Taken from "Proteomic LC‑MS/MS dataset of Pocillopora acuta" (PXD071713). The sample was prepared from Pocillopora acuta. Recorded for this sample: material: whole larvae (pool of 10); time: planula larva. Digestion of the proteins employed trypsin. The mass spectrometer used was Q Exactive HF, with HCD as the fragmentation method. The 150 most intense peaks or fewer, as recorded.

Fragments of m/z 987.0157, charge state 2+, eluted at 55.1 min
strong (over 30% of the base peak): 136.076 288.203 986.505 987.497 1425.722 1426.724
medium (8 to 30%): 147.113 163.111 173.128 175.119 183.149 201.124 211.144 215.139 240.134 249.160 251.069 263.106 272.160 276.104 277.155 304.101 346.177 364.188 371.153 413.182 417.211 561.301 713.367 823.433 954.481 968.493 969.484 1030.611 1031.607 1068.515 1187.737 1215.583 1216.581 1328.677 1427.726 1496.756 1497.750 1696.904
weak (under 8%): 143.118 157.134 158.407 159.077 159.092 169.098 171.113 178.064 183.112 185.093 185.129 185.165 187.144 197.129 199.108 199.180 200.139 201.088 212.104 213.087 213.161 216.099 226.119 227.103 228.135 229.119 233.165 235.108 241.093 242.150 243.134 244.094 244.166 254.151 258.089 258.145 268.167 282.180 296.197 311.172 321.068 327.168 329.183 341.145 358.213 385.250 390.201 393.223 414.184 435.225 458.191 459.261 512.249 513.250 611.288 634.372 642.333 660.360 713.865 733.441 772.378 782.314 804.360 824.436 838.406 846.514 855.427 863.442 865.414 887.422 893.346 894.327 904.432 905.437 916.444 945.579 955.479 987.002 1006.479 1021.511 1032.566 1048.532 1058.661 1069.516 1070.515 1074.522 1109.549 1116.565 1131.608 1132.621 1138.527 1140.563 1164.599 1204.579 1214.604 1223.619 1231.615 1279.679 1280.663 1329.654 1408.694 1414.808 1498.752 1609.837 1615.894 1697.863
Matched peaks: 136.076 -> imm. Y, 157.134 -> internal IA-28, 159.077 -> internal SA, 169.098 -> internal AP, 173.128 -> internal LS-28, 175.119 -> y1, 183.112 -> internal LS-18, 183.149 -> internal PL-28, 185.129 -> internal IA, 201.124 -> internal LS, 211.144 -> internal PL, 229.119 -> internal DL, 240.134 -> internal VSA-18, 249.160 -> a2, 254.151 -> internal SIA-18, 258.145 -> internal VSA, 272.160 -> internal SIA, 277.155 -> b2, 282.180 -> internal IAP, 288.203 -> y2, 346.177 -> b3-18, 358.213 -> internal PLF, 364.188 -> b3, 459.261 -> b4-18, 561.301 -> y5, 713.367 -> y12^2, 713.865 -> y12^2 iso1, 823.433 -> y7, 824.436 -> y7 iso1, 954.481 -> y8, 955.479 -> y8 iso1, 1068.515 -> y9, 1069.516 -> y9 iso1, 1070.515 -> y9 iso2, 1215.583 -> y10, 1216.581 -> y10 iso1, 1328.677 -> y11, 1408.694 -> y12-17, 1425.722 -> y12, 1426.724 -> y12 iso1, 1427.726 -> y12 iso2, 1496.756 -> y13, 1497.750 -> y13 iso1, 1498.752 -> y13 iso2, 1609.837 -> y14
Candidate sequences:
1. YLSIAPLFNMYVSADLR, probability 99%
PTMs: none; Molecular formula: C92H141N21O25S; Calculated mass: 1972.0128 Da; Bond coverage: 12 of 16; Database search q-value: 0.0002; Residues whose order the peaks leave open: Y1-L2, Y11-V12, S13-D15